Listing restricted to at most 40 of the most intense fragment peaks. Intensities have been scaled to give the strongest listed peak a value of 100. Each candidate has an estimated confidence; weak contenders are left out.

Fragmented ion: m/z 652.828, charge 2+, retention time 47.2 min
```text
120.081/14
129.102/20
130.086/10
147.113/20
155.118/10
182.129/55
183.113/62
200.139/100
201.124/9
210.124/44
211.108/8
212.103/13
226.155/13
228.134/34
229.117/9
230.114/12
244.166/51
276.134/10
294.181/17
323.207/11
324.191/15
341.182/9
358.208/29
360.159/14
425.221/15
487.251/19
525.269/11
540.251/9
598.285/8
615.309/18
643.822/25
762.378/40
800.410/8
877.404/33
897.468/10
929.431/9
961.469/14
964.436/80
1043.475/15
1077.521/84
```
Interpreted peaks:
m/z 147.11: y(1) +K
m/z 244.17: y(2) +P
m/z 358.21: y(3) +N
m/z 487.25: y(4) +E
m/z 615.31: y(5) +Q
m/z 762.38: y(6) +F
m/z 877.40: y(7) +D
m/z 964.44: y(8) +S
m/z 1077.52: y(9) +L
m/z 228.13: b(2) +QV
m/z 129.10: y(1)-H2O
m/z 130.09: y(1)-NH3
m/z 226.16: y(2)-H2O
m/z 341.18: y(3)-NH3
m/z 598.29: y(5)-NH3
m/z 210.12: b(2)-H2O
m/z 211.11: b(2)-NH3
m/z 323.21: b(3)-H2O
m/z 324.19: b(3)-NH3
m/z 525.27: b(5)-H2O
m/z 929.43: b(8)-H2O
m/z 1043.48: b(9)-H2O
m/z 200.14: a(2)
m/z 643.82: prec-H2O^2
m/z 183.11: int LS-H2O
m/z 201.12: int LS
m/z 212.10: int NP
m/z 276.13: int FQ
m/z 120.08: immonium F
First choice: QVLSDFQENPK
Assignment confidence: firm
Calculated monoisotopic mass: 1303.6408 Da
Cleavages seen: 9 of 10
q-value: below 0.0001
Protein match: STI1 domain-containing protein (LOC101245387, A0A3Q7HV43)
Organism: Solanum lycopersicum
Observed mass: 1303.641 Da
Residues the ladder does not order: Q1-V2

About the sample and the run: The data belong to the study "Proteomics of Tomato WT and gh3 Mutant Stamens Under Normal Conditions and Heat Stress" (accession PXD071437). Sample species: Solanum lycopersicum. Digested with trypsin. The measurements were made on Q Exactive.